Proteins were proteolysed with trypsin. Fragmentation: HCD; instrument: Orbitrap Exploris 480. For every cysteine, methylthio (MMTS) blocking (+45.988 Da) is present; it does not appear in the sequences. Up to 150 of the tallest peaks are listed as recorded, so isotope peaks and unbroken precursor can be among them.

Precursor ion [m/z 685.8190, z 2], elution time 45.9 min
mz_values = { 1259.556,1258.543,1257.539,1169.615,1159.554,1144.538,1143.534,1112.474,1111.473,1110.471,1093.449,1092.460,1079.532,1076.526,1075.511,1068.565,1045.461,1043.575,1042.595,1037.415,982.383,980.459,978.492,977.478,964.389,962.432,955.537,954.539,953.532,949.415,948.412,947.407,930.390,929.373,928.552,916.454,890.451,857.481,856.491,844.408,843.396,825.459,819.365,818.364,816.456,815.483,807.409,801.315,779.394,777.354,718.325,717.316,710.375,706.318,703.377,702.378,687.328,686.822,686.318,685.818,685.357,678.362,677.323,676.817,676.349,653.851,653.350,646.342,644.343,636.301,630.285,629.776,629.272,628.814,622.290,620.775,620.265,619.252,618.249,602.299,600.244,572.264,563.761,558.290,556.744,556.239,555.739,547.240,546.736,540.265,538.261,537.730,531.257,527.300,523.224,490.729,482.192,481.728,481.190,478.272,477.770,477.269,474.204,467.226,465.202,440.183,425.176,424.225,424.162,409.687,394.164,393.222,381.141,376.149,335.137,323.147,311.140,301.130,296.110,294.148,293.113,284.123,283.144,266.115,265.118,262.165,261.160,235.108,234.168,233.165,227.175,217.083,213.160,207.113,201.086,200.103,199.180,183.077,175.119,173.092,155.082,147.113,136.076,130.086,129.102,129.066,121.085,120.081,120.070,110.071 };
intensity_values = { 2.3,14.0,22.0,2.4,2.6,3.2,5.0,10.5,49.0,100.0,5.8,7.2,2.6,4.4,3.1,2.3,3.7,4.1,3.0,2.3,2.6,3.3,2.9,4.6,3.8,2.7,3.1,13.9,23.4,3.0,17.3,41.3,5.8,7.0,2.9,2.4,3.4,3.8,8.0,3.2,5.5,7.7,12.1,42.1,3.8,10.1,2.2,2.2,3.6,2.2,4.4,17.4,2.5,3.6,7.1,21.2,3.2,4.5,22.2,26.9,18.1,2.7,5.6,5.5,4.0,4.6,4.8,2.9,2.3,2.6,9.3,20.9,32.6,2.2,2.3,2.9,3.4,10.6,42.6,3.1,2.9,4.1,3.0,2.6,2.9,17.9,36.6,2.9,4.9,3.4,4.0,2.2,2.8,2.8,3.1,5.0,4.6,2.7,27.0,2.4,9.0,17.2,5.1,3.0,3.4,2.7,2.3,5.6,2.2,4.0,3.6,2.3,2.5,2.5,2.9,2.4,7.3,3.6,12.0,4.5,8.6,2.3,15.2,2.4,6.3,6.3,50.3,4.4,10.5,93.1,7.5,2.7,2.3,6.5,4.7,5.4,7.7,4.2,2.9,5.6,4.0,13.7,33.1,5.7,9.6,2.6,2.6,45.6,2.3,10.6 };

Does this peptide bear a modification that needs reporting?
No modification to report.

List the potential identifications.
#1 IFYETVHGQCK: 0.99

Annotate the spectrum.
110.071: imm H
120.081: imm F
121.085: imm F isotope
129.102: y1-H2O
130.086: y1-NH3
136.076: imm Y
147.113: y1
233.165: a2
234.168: a2 isotope
261.160: b2
262.165: b2 isotope
265.118: int. YE-CO
283.144: int. FY-CO
293.113: int. YE
296.110: y2
311.140: int. FY
323.147: int. HGQ
376.149: int. YET-H2O
394.164: int. YET
409.687: y7²⁺
424.225: b3
440.183: int. FYE
465.202: y8-H2O²⁺
467.226: int. ETVH
474.204: y8²⁺
481.190: y4
482.192: y4 isotope
538.261: b9²⁺
546.736: y9-H2O²⁺
547.240: y9-H2O²⁺ isotope
555.739: y9²⁺
556.239: y9²⁺ isotope
556.744: y9²⁺ 2nd isotope
618.249: y5
619.252: y5 isotope
620.265: y10-H2O²⁺
629.272: y10²⁺
629.776: y10²⁺ isotope
636.301: b5-H2O
685.818: precursor²⁺
686.318: precursor²⁺ isotope
686.822: precursor²⁺ 2nd isotope
687.328: precursor²⁺ 3rd isotope
717.316: y6
718.325: y6 isotope
818.364: y7
819.365: y7 isotope
947.407: y8
948.412: y8 isotope
949.415: y8 2nd isotope
1075.511: b9
1092.460: y9-H2O
1093.449: y9-NH3
1110.471: y9
1111.473: y9 isotope
1112.474: y9 2nd isotope
1257.539: y10
1258.543: y10 isotope
1259.556: y10 2nd isotope

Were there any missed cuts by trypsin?
Zero.

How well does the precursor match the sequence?
theoretical_mz=685.8152; error=+5.5 ppm.

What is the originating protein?
Fetuin-B (Fetub, Q9QX79), residues 111 to 121.

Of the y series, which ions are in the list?
y1, y2, y4, y5, y6, y7, y8, y9 and y10.